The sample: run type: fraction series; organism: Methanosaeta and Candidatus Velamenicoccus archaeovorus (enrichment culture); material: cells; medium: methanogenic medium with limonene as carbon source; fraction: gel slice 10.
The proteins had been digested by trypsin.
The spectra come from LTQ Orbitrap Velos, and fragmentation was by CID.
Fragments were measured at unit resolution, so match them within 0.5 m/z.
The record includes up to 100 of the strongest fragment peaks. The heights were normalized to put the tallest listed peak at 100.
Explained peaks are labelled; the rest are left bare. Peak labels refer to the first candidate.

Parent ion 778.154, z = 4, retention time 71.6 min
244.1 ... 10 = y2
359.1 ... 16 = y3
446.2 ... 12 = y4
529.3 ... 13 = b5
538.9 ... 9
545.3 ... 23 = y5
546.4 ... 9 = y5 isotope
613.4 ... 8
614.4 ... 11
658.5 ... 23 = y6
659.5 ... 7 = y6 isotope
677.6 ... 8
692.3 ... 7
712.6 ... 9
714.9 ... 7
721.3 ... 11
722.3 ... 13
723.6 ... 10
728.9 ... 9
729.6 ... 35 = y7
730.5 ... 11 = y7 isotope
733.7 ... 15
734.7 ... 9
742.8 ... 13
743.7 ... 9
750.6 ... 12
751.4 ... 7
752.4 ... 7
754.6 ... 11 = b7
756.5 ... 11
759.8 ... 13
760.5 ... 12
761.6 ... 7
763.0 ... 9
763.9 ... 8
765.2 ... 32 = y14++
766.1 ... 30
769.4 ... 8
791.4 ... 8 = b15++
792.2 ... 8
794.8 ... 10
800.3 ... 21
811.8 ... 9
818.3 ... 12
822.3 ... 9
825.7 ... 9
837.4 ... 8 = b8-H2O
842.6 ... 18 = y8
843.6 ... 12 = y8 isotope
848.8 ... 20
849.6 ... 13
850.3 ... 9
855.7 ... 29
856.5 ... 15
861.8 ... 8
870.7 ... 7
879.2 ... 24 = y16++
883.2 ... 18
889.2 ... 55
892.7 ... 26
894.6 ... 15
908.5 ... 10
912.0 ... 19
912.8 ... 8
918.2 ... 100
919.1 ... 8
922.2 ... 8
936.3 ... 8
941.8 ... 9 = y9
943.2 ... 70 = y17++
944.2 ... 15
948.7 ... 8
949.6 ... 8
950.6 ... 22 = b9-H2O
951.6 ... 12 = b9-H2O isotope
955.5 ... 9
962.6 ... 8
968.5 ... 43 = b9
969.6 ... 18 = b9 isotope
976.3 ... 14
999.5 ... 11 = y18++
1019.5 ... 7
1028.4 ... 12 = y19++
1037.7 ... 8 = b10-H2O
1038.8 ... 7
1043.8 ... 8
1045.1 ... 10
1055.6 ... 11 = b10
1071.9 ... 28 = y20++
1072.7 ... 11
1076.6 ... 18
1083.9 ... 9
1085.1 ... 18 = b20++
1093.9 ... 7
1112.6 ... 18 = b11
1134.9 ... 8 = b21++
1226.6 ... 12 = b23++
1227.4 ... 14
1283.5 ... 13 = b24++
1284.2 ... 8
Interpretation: AITENPQTISGIQDLSQDQEVIAIVSDPK, firm
Elemental formula: C133H221N35O50
Monoisotopic mass: 3108.5827 Da
Explained intensity: 40%
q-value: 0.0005
Precursor neutral mass: 3108.587 Da
Residues the ladder does not order: A1-N5, P6-Q7, T8-I9, D14-L15, S16-E20, P28-K29